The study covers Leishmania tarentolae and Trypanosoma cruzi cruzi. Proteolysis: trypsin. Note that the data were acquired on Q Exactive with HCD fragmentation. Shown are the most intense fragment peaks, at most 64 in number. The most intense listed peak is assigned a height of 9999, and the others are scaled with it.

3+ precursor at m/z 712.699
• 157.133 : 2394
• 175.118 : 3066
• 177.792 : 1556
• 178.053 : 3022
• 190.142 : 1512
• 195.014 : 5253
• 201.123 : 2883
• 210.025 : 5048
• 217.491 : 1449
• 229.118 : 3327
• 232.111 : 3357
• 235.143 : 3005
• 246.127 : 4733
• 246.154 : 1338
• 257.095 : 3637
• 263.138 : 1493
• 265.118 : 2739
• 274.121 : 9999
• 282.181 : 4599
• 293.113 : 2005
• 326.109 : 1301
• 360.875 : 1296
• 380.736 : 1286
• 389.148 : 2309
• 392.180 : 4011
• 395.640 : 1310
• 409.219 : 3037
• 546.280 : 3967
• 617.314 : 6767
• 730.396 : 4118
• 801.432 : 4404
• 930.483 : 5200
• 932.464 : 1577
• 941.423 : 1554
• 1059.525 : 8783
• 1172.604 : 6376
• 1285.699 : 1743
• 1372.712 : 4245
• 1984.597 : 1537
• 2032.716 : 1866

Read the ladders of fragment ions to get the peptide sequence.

Precursor m/z 712.699, charge 3+, neutral mass 2135.075 Da.

Series: y; read from: C-terminus; start: water plus a proton (19.018):
y1 175.118: +156.100 = R
y2 246.154: +71.036 = A
y3 409.219: +163.065 = Y
y4 546.280: +137.061 = H
y5 617.314: +71.034 = A
y6 730.396: +113.082 = L/I
y7 801.432: +71.036 = A
y8 930.483: +129.051 = E
y9 1059.525: +129.042 = E
y10 1172.604: +113.079 = L/I
y11 1285.699: +113.095 = L/I
y12 1372.712: +87.013 = S
The whole peptide (MH+) lies 763.37 above the last y ion, matching an unresolved gap

Partial sequence: <763.37>SLLEEALAHYAR. Leu and Ile weigh the same, so both are written L.

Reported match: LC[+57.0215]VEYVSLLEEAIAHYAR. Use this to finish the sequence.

- LC[+57.0215]VEYV: calculated 763.357, observed 763.37
Calculated mass 2135.072 Da; observed 2135.075 Da.

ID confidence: very high, 99%
Matched peaks: y(1) = 175.118, int. SL = 201.123, int. VE = 229.118, int. YV-CO = 235.143, a(2) = 246.127, y(2) = 246.154, int. YV = 263.138, int. EY-CO = 265.118, b(2) = 274.121, int. EY = 293.113, int. C[+57.0215]VE = 389.148, int. VEY = 392.180, y(3) = 409.219, y(4) = 546.280, y(5) = 617.314, y(6) = 730.396, y(7) = 801.432, y(8) = 930.483, y(9) = 1059.525, y(10) = 1172.604, y(11) = 1285.699, y(12) = 1372.712